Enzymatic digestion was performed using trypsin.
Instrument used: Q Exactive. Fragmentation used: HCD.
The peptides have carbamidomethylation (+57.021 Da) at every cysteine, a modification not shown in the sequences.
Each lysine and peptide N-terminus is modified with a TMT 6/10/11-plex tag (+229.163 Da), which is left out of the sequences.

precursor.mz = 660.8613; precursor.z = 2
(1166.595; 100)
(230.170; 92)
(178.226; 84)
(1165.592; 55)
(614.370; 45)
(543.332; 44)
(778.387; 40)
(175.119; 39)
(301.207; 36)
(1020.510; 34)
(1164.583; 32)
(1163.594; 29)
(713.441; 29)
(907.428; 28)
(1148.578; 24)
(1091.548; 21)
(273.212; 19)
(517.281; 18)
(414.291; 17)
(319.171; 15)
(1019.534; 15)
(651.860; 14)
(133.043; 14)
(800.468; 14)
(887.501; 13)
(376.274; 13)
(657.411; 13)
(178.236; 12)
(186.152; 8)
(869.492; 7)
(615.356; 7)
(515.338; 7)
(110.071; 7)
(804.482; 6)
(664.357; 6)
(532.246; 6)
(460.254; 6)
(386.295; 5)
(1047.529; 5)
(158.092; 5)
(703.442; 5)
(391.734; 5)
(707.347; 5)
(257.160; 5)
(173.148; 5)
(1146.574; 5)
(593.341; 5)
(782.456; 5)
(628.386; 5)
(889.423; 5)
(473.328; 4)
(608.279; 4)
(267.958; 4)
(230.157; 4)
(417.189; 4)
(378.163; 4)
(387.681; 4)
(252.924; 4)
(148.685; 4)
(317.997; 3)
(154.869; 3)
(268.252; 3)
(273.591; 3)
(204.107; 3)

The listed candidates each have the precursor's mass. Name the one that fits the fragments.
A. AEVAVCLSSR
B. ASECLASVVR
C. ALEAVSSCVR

Answer C: ALEAVSSCVR.

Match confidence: 99%
Peak assignments: 175.119: y1; 608.279: y5; 707.347: y6; 778.387: y7; 907.428: y8; 1020.510: y9; 301.207: b1; 414.291: b2; 543.332: b3; 614.370: b4; 713.441: b5; 800.468: b6; 887.501: b7; 1047.529: b8; 158.092: y1-17; 257.160: y2-17; 417.189: y3-17; 889.423: y8-18; 782.456: b6-18; 869.492: b7-18; 273.212: a1; 386.295: a2; 515.338: a3; 1019.534: a8; 651.860: precursor-18^2; 133.043: C(cam) immonium; 230.170: cleaved tag